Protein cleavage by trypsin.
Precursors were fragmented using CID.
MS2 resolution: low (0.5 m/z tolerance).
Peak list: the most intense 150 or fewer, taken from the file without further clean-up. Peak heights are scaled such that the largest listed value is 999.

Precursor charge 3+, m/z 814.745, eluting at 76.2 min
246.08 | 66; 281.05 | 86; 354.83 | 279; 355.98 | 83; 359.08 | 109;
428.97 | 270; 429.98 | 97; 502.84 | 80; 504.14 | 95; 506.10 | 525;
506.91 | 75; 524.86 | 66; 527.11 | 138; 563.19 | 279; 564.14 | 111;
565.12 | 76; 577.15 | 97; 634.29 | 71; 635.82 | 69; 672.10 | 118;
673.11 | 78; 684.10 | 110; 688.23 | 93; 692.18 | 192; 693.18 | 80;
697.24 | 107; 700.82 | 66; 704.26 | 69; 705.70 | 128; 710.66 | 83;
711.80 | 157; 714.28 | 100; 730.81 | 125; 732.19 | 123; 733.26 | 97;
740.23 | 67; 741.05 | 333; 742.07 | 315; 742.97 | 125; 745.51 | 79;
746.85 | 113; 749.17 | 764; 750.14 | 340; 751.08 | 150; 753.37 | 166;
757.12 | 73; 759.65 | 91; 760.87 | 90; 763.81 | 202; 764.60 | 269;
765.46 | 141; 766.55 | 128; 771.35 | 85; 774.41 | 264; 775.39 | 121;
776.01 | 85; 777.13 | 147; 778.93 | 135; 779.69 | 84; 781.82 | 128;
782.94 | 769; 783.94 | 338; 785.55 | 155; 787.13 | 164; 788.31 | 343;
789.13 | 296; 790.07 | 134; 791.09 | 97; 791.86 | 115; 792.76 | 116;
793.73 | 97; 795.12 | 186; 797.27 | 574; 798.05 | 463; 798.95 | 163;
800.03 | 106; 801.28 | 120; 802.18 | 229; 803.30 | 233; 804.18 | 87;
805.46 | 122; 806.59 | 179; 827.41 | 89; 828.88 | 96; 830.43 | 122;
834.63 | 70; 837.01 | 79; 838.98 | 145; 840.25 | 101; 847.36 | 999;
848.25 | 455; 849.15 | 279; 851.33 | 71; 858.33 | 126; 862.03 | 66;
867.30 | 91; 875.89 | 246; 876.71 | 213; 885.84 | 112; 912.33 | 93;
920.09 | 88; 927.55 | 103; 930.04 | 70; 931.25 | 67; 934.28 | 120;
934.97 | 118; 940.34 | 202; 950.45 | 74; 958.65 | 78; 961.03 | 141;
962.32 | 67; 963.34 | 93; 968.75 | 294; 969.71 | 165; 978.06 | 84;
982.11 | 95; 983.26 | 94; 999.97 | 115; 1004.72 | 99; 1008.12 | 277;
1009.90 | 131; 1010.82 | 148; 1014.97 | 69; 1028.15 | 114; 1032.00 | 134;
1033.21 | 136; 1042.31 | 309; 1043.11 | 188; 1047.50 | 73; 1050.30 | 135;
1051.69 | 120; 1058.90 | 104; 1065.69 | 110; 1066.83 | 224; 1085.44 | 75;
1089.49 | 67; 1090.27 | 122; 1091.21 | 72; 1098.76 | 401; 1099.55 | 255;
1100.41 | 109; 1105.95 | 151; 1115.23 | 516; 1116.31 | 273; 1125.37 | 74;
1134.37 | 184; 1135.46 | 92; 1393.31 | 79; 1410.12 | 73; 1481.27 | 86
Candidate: NVVDGSTTYDSATVAIVGEGFLAR
Probability: 99%
Molecular formula: C106H168N28O38; Bonds covered: 14 of 23; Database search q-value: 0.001; Precursor neutral mass: 2441.213 Da; Order taken from the database: N1-V2, V3-D4, G5-T8, D10-V14
Annotated peaks:
m/z 847.36: b17²⁺
m/z 749.17: y7
m/z 506.10: y4
m/z 1115.23: y22²⁺
m/z 848.25: y8
m/z 1098.76: b22²⁺
m/z 750.14: y7 iso1
m/z 741.05: b15²⁺
m/z 1042.31: b21²⁺
m/z 968.75: b20²⁺
m/z 563.19: y5
m/z 849.15: y8 iso1
m/z 1008.12: y20²⁺
m/z 875.89: b18²⁺
m/z 940.34: b19²⁺
m/z 692.18: y6
m/z 1134.37: b23²⁺
m/z 753.37: y15²⁺
m/z 705.70: b14²⁺
m/z 732.19: y7-NH3 or b15-H2O²⁺
m/z 564.14: y5 iso1
m/z 359.08: y3
m/z 693.18: y6 iso1
m/z 506.91: y4 iso1
m/z 1125.37: b23-H2O²⁺
m/z 757.12: b8-NH3
m/z 834.63: y16²⁺
m/z 246.08: y2